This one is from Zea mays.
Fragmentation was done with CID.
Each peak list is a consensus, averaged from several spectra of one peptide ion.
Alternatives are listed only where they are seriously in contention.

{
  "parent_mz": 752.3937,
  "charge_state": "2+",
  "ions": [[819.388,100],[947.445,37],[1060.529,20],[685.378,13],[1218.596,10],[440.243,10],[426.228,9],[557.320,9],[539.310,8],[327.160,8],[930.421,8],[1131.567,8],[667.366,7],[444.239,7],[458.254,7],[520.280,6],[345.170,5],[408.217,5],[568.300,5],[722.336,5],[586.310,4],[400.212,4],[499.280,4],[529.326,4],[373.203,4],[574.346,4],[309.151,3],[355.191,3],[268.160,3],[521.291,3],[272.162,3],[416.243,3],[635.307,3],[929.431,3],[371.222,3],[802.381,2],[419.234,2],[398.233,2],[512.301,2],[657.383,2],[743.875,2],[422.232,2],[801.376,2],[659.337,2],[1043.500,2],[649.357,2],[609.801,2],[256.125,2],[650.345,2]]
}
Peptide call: VSVSALQPSDTFPR
Est. probability: 0.99
Modifications: none; Elemental formula: C66H106N18O22; Share of listed intensity explained: 83%; Bond coverage: 10 of 13; Order not shown by the fragments: V1-S2, F12-R14
Ions assigned: 419.234 y3, 520.280 y4, 635.307 y5, 722.336 y6, 819.388 y7, 947.445 y8, 1060.529 y9, 1131.567 y10, 1218.596 y11, 609.801 y11++, 659.337 y12++, 373.203 b4, 444.239 b5, 557.320 b6, 685.378 b7, 801.376 y7-H2O, 929.431 y8-H2O, 930.421 y8-NH3, 1043.500 y9-NH3, 268.160 b3-H2O, 355.191 b4-H2O, 426.228 b5-H2O, 539.310 b6-H2O, 667.366 b7-H2O, 416.243 a5, 529.326 a6, 657.383 a7, 743.875 p-NH3++, 272.162 int SAL, 345.170 int SVSA, 371.222 int VSAL, 400.212 int SALQ, 521.291 y4 isotope